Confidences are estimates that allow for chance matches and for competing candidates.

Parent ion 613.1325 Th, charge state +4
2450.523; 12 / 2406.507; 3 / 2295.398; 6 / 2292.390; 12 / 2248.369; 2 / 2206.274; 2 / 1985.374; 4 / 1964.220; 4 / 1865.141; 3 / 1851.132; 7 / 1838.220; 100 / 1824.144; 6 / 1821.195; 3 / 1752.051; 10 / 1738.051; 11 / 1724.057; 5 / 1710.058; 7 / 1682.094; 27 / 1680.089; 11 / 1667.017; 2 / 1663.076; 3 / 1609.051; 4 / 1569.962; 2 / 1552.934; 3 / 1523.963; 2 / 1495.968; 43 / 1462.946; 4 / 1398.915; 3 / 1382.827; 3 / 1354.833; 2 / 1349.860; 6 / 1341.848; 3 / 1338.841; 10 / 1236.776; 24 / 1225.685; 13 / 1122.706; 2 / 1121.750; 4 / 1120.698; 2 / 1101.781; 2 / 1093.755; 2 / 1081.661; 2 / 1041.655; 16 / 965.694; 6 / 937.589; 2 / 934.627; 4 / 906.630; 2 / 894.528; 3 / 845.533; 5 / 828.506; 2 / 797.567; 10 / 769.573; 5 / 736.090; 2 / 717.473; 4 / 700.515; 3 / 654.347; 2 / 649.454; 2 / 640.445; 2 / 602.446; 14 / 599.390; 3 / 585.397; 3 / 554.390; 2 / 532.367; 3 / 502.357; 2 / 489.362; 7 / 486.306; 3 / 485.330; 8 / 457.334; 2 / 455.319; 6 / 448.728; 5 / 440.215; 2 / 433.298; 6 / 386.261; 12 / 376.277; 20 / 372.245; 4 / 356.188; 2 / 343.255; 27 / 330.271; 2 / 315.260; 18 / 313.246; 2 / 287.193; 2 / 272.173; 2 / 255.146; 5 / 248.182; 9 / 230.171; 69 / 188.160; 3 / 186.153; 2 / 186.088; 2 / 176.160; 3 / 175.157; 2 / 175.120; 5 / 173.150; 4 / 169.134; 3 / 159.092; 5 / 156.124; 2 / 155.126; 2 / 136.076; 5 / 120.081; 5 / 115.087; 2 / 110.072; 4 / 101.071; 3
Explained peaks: 230.171 tag ion, 1738.051 b12, 1710.058 a12, 1851.132 b13, 1824.144 y14, 136.076 imm(Y), 175.120 y1, 255.146 y2-NH3, 1964.220 b14, 1552.934 b10-NH3, 599.390 y5, 486.306 y4, 1382.827 b8-NH3, 272.173 y2, 1569.962 b10, 937.589 y9, 287.193 b1, 1122.706 b6-NH3, 1667.017 b11
Rank 1: [TMT6plex]-GPLEK[TMT6plex]RPYLGPALLLTPR (strong, 90%)
Formula: C109[13C]8H195N27[15N]2O27
Monoisotopic mass: 2448.4986 Da
Bonds covered: 10 of 17
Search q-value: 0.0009
Source protein: Retinoic acid-induced protein 1 (RAI1, Q7Z5J4)
Taxon: Homo sapiens
Observed mass: 2448.501 Da
Residues the ladder does not order: P2-E4, K5-L9, L15-T16

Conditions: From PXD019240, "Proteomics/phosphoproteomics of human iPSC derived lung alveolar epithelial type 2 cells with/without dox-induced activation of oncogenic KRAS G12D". Sample from Homo sapiens. The sample: strain: iPSC line with NKX2-1 GFP and SFTPC tdTomato reporters; material: iPSC-derived alveolar epithelial type 2 cells; genotype: doxycycline-inducible KRAS G12D in AAVS1; extract: whole proteome; tmt mix: doxycycline vs vehicle. Protein cleavage by trypsin. The instrument was Q Exactive HF-X. Fragment m/z values are singly charged equivalents where a charge could be assigned, and as recorded otherwise.